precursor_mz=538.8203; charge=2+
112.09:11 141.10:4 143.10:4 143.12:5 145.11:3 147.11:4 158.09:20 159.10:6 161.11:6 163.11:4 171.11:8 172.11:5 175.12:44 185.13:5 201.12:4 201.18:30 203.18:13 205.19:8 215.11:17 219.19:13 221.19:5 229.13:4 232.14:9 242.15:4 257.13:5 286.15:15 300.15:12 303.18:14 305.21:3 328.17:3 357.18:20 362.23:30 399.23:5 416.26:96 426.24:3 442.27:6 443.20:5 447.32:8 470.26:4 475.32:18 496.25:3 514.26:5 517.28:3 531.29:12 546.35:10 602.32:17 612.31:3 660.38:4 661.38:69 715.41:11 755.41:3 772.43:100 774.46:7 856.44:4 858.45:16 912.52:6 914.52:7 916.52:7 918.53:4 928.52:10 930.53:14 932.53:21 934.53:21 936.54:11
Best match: (itraq8)-GLADIAGR
Posterior probability: 99%
Elemental formula: C39[13C]7H81N14[15N]O14; Calculated mass: 1075.6293 Da; Intensity explained: 54%; Protein: Glycine cleavage system P protein (GDCP, B7G5Z8); Protein's organism: Phaeodactylum tricornutum; Order not fixed by the main ion series: none
Annotated peaks:
112.09 imm(R-NH3)
158.09 y1-NH3
175.12 y1
185.13 internal LA
215.11 y2-NH3
232.14 y2
242.15 internal IAG
286.15 y3-NH3
300.15 internal LAD
303.18 y3
357.18 internal DIAG
362.23 b1
399.23 y4-NH3
416.26 y4
447.32 a2
475.32 b2
514.26 y5-NH3
531.29 y5
546.35 b3
602.32 y6
661.38 b4
715.41 y7
774.46 b5

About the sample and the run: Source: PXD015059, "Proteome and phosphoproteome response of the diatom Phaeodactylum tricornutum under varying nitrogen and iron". Sample: Phaeodactylum tricornutum. Sample conditions: material: cells. Enzymatic digestion was performed using trypsin. The instrument used was LTQ Orbitrap Velos.